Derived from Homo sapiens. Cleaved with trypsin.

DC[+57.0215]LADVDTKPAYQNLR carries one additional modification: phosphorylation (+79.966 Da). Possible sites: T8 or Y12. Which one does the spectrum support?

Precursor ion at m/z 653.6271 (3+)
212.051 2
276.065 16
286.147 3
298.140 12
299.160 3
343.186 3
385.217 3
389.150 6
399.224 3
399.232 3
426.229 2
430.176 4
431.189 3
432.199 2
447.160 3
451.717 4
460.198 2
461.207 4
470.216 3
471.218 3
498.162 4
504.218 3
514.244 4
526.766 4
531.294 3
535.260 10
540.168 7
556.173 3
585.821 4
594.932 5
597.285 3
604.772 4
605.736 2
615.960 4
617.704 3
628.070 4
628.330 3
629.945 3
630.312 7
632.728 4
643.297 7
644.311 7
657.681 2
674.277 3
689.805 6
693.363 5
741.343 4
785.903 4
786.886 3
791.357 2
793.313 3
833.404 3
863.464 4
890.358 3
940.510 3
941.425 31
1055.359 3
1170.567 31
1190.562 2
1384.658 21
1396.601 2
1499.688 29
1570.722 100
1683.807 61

The site is Y12: DC[+57.0215]LADVDTKPAY[+79.9663]QNLR. Y12 fits y_7²⁺ at 471.218, y_8²⁺ at 535.260 and y_7 at 941.425; the alternative, T8, fails to.

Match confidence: 0.99
Marked peaks: 1570.722 y_13 | 1683.807 y_14 | 1170.567 y_9 | 941.425 y_7 | 1499.688 y_12 | 1384.658 y_11 | 276.065 b_2 | 535.260 y_8²⁺ | 643.297 y_10²⁺ | 389.150 b_3 | 741.343 y_12-H2O²⁺ | 385.217 y_3-NH3 | 471.218 y_7²⁺ | 890.358 b_8 | 674.277 b_6 | 399.224 internal-LADV | 833.404 y_14-H2O²⁺